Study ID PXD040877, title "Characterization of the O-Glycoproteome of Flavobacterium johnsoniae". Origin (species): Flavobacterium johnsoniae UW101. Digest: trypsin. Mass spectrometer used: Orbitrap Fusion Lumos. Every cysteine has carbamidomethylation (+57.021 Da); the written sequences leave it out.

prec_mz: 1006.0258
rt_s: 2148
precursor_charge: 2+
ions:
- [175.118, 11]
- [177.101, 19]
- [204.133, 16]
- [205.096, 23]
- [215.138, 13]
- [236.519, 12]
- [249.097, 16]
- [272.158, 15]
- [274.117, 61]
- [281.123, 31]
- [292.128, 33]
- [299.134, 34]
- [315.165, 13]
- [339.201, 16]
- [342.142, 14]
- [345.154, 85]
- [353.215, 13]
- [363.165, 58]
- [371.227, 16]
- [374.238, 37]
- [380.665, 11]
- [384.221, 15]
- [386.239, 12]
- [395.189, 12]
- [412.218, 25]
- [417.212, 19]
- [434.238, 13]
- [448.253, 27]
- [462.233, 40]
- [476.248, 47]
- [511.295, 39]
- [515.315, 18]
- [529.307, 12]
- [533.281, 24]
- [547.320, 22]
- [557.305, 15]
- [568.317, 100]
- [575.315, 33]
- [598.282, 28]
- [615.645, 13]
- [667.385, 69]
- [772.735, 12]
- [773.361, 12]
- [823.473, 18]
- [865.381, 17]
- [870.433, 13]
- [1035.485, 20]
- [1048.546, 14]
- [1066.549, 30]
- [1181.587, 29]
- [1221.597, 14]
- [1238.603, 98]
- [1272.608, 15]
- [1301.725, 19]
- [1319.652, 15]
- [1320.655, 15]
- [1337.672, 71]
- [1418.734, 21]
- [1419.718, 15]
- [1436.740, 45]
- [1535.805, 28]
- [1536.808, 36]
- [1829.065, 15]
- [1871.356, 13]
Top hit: GFSAIVVVGDENGVVGHGLGK 99%
Modifications: none; Calculated monoisotopic mass: 2010.0534 Da; Error: -8.1 ppm; Explained intensity: 67%; Taxon: Flavobacterium johnsoniae; Observed mass: 2010.037 Da
Peak annotations: a2 at 177.101, y2 at 204.133, b2 at 205.096, int SAI at 272.158, b3-18 at 274.117, b3 at 292.128, b4-18 at 345.154, b4 at 363.165, int SAIV at 371.227, y4 at 374.238, a5 at 448.253, b5 at 476.248, y5 at 511.295, a6 at 547.320, b6-18 at 557.305, y6 at 568.317, b6 at 575.315, y7 at 667.385, y9 at 823.473, y11-18 at 1048.546, y11 at 1066.549, y12 at 1181.587, y13 at 1238.603, y14-18 at 1319.652, y14-17 at 1320.655, y14 at 1337.672, y15-18 at 1418.734, y15-17 at 1419.718, y15 at 1436.740, y16 at 1535.805, y16 13C at 1536.808